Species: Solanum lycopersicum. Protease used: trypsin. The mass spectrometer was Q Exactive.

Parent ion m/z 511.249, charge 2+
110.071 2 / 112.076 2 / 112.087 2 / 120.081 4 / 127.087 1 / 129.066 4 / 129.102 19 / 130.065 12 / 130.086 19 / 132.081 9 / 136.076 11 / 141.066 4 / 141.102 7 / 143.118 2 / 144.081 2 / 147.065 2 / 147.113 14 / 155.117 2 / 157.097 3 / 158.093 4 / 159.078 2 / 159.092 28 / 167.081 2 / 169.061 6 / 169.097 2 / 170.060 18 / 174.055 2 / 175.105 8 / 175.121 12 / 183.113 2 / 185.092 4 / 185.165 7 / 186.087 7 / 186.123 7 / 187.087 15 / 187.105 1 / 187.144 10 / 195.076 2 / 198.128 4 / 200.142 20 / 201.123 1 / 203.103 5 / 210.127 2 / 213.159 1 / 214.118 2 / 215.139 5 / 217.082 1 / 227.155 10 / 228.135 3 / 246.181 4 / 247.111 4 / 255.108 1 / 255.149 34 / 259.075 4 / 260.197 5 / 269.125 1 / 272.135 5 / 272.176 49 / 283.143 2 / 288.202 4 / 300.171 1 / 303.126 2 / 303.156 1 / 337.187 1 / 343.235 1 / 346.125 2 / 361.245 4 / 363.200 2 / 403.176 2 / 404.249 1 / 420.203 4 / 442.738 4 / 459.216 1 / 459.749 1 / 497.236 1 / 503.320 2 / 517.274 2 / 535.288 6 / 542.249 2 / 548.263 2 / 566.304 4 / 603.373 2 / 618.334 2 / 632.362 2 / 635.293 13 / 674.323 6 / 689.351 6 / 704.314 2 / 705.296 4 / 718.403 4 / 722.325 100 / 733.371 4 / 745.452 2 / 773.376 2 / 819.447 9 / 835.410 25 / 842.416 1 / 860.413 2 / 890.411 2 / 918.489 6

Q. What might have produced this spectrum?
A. WISSQMNR [99%]

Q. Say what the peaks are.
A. 175.121 = y1 | 420.203 = y3 | 548.263 = y4 | 635.293 = y5 | 722.325 = y6 | 835.410 = y7 | 300.171 = b2 | 158.093 = y1-NH3 | 272.135 = y2-NH3 | 403.176 = y3-NH3 | 704.314 = y6-H2O | 705.296 = y6-NH3 | 272.176 = a2 | 112.087 = imm. R-NH3 | 159.092 = imm. W

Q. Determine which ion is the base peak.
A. m/z 722.325: y6, the last 6 residues (SSQMNR), charge 1+.